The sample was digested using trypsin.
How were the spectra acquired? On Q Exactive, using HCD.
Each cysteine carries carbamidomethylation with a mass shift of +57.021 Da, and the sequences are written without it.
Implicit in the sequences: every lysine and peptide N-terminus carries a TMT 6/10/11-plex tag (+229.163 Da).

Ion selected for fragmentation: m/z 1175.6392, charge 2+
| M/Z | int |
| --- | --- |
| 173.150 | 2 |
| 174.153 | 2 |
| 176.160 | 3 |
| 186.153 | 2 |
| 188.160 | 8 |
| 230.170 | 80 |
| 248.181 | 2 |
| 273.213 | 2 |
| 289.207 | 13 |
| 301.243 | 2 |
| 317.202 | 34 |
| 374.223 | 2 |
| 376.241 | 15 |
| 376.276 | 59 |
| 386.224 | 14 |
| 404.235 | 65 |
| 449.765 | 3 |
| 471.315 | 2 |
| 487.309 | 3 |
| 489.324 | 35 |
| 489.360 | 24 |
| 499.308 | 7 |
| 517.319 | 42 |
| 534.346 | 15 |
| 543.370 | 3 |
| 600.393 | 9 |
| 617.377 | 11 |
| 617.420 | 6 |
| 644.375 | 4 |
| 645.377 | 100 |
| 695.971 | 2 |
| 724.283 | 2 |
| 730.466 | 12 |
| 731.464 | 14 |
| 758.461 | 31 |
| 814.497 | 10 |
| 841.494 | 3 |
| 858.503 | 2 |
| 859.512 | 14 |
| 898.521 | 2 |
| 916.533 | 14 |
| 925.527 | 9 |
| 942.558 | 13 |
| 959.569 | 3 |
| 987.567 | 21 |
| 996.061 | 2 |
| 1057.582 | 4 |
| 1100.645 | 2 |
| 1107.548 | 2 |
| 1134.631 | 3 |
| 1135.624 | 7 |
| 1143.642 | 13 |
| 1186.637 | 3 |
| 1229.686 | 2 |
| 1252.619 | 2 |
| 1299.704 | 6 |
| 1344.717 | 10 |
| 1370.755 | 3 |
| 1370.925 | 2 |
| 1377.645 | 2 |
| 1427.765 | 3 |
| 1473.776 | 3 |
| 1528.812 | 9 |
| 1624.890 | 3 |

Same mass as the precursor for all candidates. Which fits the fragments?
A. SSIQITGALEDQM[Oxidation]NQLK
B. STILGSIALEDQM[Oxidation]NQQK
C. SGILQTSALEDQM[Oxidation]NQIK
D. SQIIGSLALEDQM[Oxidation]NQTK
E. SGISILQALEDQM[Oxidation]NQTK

Choose A, SSIQITGALEDQM[Oxidation]NQLK. The matched b and y ions number 15 for A, 2 for B, 13 for C, 2 for D and 4 for E.

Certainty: 99%
Annotation: 230.170 intact tag; 289.207 a1; 317.202 b1; 376.241 a2; 376.276 y1; 386.224 b2-18; 404.235 b2; 489.324 a3; 489.360 y2; 499.308 b3-18; 517.319 b3; 600.393 y3-17; 617.420 y3; 645.377 b4; 730.466 a5; 731.464 y4; 758.461 b5; 814.497 y5-64; 841.494 b6-18; 859.512 b6; 898.521 b7-18; 916.533 b7; 942.558 y6-64; 959.569 a8; 987.567 b8; 1057.582 y7-64; 1100.645 b9; 1143.642 precursor-64^2; 1229.686 b10; 1299.704 y9-64; 1344.717 b11; 1370.755 y10-64; 1427.765 y11-64; 1528.812 y12-64